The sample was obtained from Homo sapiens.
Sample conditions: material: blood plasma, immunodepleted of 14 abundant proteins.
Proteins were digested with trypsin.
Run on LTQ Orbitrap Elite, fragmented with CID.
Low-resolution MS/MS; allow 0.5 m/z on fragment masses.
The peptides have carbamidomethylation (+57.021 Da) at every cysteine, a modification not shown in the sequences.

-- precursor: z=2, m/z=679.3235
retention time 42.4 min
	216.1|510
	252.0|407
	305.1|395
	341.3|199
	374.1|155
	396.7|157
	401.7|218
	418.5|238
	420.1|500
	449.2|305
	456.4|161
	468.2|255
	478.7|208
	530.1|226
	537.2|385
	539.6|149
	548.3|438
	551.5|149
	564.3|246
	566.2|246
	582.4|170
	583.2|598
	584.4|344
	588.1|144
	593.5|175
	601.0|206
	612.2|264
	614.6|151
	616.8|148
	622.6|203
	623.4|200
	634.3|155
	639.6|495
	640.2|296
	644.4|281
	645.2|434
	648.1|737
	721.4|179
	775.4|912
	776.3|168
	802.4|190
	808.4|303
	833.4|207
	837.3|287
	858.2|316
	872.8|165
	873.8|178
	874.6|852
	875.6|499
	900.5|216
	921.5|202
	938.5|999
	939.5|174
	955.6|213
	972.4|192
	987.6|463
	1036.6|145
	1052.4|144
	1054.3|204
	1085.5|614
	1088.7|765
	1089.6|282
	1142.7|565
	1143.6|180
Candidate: NTGFYLNGADSAK
Assignment confidence: 99%
Mods: none
Elemental formula: C59H88N16O21
Monoisotopic mass: 1356.6310 Da
Error: +1.1 ppm
Explained intensity: 32%
From protein: Beta-2-glycoprotein 1 (APOH, P02749)
Position in protein: 111-123
Observed mass: 1356.632 Da
Peptide ends: one end was not made by the enzyme
Matched peaks:
* 305.1 = y3+
* 548.3 = y6+
* 775.4 = y8+
* 938.5 = y9+
* 1085.5 = y10+
* 1142.7 = y11+
* 622.6 = y12++
* 216.1 = b2+
* 583.2 = b5+
* 566.2 = b5-NH3+
* 420.1 = y4+ or b4+
* 776.3 = y8+ isotope
* 939.5 = y9+ isotope
* 1143.6 = y11+ isotope